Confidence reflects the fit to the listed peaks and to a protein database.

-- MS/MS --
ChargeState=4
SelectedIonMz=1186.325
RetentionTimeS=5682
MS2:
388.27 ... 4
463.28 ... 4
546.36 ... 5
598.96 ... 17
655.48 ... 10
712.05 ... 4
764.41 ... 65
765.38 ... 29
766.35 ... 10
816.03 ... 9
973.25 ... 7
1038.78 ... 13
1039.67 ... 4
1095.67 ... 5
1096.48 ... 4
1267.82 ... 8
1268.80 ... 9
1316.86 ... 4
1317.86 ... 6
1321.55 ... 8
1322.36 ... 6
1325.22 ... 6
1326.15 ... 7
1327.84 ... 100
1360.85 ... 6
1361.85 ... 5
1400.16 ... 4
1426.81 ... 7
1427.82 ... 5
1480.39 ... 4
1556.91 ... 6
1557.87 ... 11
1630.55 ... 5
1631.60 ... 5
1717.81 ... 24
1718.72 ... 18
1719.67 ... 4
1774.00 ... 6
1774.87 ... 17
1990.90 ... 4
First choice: [+304.2071]-SAPNYC[+57.0215]GEFDNAGGMM[+15.9949]SVDETLMC[+57.0215]SFQILK[+304.2071]PSEK[+304.2071]
ID confidence: low, 40%
Other candidates: [+304.2071]-SAPNYC[+57.0215]GEFDNAGGM[+15.9949]MSVDETLMC[+57.0215]SFQILK[+304.2071]PSEK[+304.2071] - low, 40%; [+304.2071]-SAPNYC[+57.0215]GEFDNAGGMMSVDETLM[+15.9949]C[+57.0215]SFQILK[+304.2071]PSEK[+304.2071] - very low, 10%
Species: Homo sapiens | Neutral mass: 4741.271 Da
Interpreted peaks (top candidate):
764.41 → y(4)
598.96 → y(5)^2
655.48 → y(6)^2
712.05 → y(7)^2
973.25 → y(11)^2
1038.78 → y(12)^2
1267.82 → y(16)^2
1360.85 → y(18)^2
1556.91 → y(22)^2
463.28 → b(2)
1630.55 → b(12)
816.03 → b(12)^2
1774.00 → b(29)^2
1268.80 → b(21)-H2O^2
1325.22 → b(22)-H2O^2
765.38 → y(4) 13C
1631.60 → b(12) 13C

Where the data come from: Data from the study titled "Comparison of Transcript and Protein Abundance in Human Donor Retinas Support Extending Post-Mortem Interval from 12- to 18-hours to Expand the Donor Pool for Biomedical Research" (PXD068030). Sample from Homo sapiens. Experimental condition: material: retina (macular punch inferior to fovea); mixed in multiplex: post-mortem interval 12 h and 18 h, 7 donors; fraction: high pH fraction 31% acetonitrile. The protein sample was treated with trypsin for digestion. The mass spectrometer used was Orbitrap Eclipse, with CID as the fragmentation method. The fragment scans are low resolution (about ±0.5 m/z).